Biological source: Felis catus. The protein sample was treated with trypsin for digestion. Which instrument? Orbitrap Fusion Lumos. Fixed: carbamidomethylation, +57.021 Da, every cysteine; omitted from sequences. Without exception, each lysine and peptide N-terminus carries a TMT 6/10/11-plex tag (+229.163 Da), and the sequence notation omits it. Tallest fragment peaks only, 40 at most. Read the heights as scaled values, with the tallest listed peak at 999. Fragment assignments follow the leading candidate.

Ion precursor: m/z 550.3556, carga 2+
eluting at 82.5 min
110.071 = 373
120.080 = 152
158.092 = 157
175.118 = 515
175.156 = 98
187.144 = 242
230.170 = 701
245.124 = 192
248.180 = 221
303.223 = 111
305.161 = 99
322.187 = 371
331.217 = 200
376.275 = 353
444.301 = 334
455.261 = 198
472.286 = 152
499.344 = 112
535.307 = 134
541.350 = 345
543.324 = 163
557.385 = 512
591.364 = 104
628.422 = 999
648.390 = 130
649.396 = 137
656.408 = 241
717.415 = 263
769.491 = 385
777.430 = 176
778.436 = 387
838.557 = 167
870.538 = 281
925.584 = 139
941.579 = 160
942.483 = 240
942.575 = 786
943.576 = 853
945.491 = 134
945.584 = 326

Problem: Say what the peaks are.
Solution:
175.118  y1+ +R
472.286  y4+ +PLS
543.324  y5+ +A
656.408  y6+ +L
769.491  y7+ +L
331.217  b1+ +T
444.301  b2+ +L
557.385  b3+ +L
628.422  b4+ +A
838.557  b6+ +PL
925.584  b7+ +S
158.092  y1-NH3+
245.124  y2-NH3+
455.261  y4-NH3+
303.223  a1+
541.350  prec-H2O++
230.170  whole tag

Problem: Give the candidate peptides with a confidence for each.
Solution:
1. TLLAPLSR, probability 99%

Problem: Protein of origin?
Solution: HscB mitochondrial iron-sulfur cluster cochaperone (HSCB, A0ABI8AIU2), residues 130 to 137.

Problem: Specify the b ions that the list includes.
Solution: b1, b2, b3, b4, b6 and b7.